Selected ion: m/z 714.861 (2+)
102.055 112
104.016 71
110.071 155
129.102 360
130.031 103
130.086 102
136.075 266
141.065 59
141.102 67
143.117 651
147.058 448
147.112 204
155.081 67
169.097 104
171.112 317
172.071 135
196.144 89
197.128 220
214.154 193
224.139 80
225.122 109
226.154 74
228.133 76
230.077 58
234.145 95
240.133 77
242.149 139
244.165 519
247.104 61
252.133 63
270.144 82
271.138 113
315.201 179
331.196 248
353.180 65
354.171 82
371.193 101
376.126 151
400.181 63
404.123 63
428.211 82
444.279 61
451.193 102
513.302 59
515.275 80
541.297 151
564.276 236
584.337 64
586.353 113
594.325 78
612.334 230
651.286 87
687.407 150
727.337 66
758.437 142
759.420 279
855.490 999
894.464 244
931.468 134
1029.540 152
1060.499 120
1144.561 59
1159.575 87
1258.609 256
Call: AVGGDC(+71.04)PATSALAPK - 0.90
Formula: C60H101N17O21S
Theoretical neutral mass: 1427.7079 Da
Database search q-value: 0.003
From protein: Large ribosomal subunit protein uL11 (MEDL_23283, A0A8S3RQP1)
Species: Mytilus edulis
Observed mass: 1427.707 Da
Residues whose order the peaks leave open: A1-V2, S10-L12
Peaks accounted for:
102.055 112 unknown
104.016 71 unknown
110.071 155 unknown
129.102 360 y(1)-H2O
130.031 103 unknown
130.086 102 y(1)-NH3
136.075 266 unknown
141.065 59 unknown
141.102 67 PA-CO internal
143.117 651 a(2)
147.058 448 unknown
147.112 204 y(1)
155.081 67 unknown
169.097 104 PA internal
171.112 317 b(2)
172.071 135 unknown
196.144 89 unknown
197.128 220 unknown
214.154 193 unknown
224.139 80 unknown
225.122 109 unknown
226.154 74 y(2)-H2O
228.133 76 b(3)
230.077 58 GGD internal
234.145 95 unknown
240.133 77 unknown
242.149 139 unknown
244.165 519 y(2)
247.104 61 unknown
252.133 63 PAT-H2O internal
270.144 82 PAT internal
271.138 113 unknown
315.201 179 y(3)
331.196 248 unknown
353.180 65 unknown
354.171 82 unknown
371.193 101 unknown
376.126 151 unknown
400.181 63 b(5)
404.123 63 GGDC(+71.04) internal
428.211 82 PATSA internal
444.279 61 unknown
451.193 102 unknown
513.302 59 unknown
515.275 80 y(10)++
541.297 151 PATSAL internal
564.276 236 y(11)-NH3++
584.337 64 unknown
586.353 113 y(6)
594.325 78 unknown
612.334 230 unknown
651.286 87 unknown
687.407 150 y(7)
727.337 66 unknown
758.437 142 y(8)
759.420 279 unknown
855.490 999 y(9)
894.464 244 unknown
931.468 134 unknown
1029.540 152 y(10)
1060.499 120 unknown
1144.561 59 y(11)
1159.575 87 unknown
1258.609 256 y(13)

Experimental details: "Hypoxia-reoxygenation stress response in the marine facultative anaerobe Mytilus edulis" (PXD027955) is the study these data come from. The analysed material came from Mytilus edulis. The sample: material: digestive gland mitochondria; extract: phosphoprotein enrichment; treatment: hypoxia-reoxygenation (10 min anoxia, 15 min reoxygenation). Enzymatic digestion was performed using trypsin. The instrument was Q Exactive.